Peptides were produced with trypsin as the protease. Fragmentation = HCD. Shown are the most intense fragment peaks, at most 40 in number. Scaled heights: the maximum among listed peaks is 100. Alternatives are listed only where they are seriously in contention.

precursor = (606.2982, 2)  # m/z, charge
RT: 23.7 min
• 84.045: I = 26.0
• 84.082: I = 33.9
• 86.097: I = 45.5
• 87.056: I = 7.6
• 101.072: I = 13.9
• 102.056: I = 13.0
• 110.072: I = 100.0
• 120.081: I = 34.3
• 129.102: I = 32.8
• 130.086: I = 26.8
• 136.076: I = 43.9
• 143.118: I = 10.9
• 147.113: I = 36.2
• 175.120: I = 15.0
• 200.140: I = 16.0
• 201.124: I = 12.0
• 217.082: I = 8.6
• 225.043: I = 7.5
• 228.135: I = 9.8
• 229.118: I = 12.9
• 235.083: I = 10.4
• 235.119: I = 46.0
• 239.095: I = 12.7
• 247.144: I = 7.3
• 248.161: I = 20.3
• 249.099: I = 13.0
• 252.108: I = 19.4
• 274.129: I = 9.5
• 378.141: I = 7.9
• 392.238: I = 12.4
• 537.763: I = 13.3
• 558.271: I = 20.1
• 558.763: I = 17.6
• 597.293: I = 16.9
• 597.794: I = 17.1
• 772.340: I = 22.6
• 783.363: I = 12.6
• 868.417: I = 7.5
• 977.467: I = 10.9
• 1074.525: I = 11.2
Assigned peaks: y1 +K (147.11), y2 +T (248.16), y8 (977.47), y9 +P (1074.53), y9++ (537.76), b2 +HP (235.12), y1-H2O (129.10), y1-NH3 (130.09), b3-H2O (274.13), b7-H2O (783.36), precursor-H2O++ (597.29), immonium Q-NH3 (84.05), immonium K-NH3 (84.08), immonium Q (101.07), immonium H (110.07), immonium F (120.08), immonium Y (136.08), precursor-H2O++ iso1 (597.79)
Putative IDs:
1. HPGYQFAYTK (confidence 0.90)
Modifications: none | Calculated mass: 1210.5771 Da | Intensity explained: 62% | Cleavages seen: 4 of 9 | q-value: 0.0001 | Neutral mass: 1210.582 Da | Stretches of unproven order: G3-Y8